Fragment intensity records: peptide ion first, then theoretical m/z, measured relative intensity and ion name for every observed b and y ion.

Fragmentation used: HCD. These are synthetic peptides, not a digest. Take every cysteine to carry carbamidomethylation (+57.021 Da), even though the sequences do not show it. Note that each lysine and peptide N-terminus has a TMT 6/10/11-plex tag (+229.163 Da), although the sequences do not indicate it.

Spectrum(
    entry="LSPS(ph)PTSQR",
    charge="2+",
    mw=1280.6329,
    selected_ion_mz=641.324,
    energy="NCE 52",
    mz_array=[175.119,303.178,343.254,390.210,430.286,491.257,527.339,588.310],
    intensity_array=[90,17,96,17,100,5,4,33],
    ion=["y1","y2","b1","y3","b2","y4","b3","y5"]
)

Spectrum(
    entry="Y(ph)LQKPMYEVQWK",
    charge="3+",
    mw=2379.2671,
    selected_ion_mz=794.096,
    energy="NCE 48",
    mz_array=[376.276,473.200,536.304,562.355,584.830,586.284,650.350,690.414,714.343,731.882,789.482,796.403,918.525,1071.600,1081.588,1309.681],
    intensity_array=[89,100,26,62,6,36,8,26,54,7,13,5,7,3,4,6],
    ion=["y1","b1","b4++","y2","b5++","b2","b6++","y3","b3","b7++","y4","b8++","y5","b4","y6","y8"]
)

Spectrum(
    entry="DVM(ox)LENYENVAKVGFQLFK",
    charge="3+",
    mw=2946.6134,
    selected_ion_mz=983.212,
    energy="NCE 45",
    mz_array=[345.197,376.276,444.266,523.344,591.301,636.428,704.385,712.955,748.474,764.487,798.008,833.428,855.029,911.555,947.471,968.577,1067.645,1239.576,1424.903,1495.940],
    intensity_array=[100,38,46,28,13,15,4,3,3,8,1,4,2,6,6,22,12,1,2,2],
    ion=["b1","y1","b2","y2","b3","y3","b4","y8++","y9++","y4","y10++","b5","y11++","y5","b6","y6","y7","b8","y8","y9"]
)

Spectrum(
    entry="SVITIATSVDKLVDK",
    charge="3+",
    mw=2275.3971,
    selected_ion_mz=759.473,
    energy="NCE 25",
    mz_array=[317.202,376.276,416.271,491.303,529.355,530.860,588.374,590.371,630.402,681.424,703.455,731.948,743.486,767.466,787.482,814.524,824.008,844.024,874.532,893.558,915.571,931.074,951.072,980.608,1216.699],
    intensity_array=[6,59,9,8,6,78,4,6,5,3,5,8,6,9,9,6,9,11,15,13,3,15,100,7,27],
    ion=["b1","y1","b2","y2","b3","y5++","y6++","y3","b4","y8++","y4","y9++","b5","y10++","b11++","b6","y11++","b12++","y12++","b13++","b7","y13++","b14++","y14++","b10"]
)